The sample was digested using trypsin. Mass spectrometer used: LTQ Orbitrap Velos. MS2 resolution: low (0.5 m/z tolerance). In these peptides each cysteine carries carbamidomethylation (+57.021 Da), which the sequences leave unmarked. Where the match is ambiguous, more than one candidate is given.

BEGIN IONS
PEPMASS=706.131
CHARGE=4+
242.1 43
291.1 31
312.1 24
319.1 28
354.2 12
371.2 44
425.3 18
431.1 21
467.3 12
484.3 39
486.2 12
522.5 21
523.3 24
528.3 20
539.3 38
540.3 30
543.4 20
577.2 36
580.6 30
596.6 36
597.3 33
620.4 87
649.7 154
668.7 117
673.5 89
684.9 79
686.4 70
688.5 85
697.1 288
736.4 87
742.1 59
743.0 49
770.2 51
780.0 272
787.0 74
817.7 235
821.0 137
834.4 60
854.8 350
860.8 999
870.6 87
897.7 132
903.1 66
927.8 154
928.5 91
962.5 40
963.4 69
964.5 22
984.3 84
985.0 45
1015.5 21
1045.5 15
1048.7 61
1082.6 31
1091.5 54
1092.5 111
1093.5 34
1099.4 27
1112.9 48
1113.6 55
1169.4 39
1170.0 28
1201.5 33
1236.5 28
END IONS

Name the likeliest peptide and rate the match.
IQEIIEQLDVTTSEYEK(+4)EK(+4)LNER(+6)
Assignment confidence: very strong, 99%

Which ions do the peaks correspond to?
- 242.1: b(2)
- 371.2: b(3)
- 484.3: b(4)
- 597.3: b(5)
- 817.7: y(20)³⁺
- 821.0: y(13)²⁺
- 854.8: y(21)-H2O³⁺ or b(7)
- 860.8: y(21)³⁺
- 870.6: y(14)²⁺
- 897.7: y(22)-H2O³⁺
- 927.8: y(15)²⁺
- 984.3: y(16)²⁺
- 1048.7: y(17)²⁺
- 1082.6: b(9)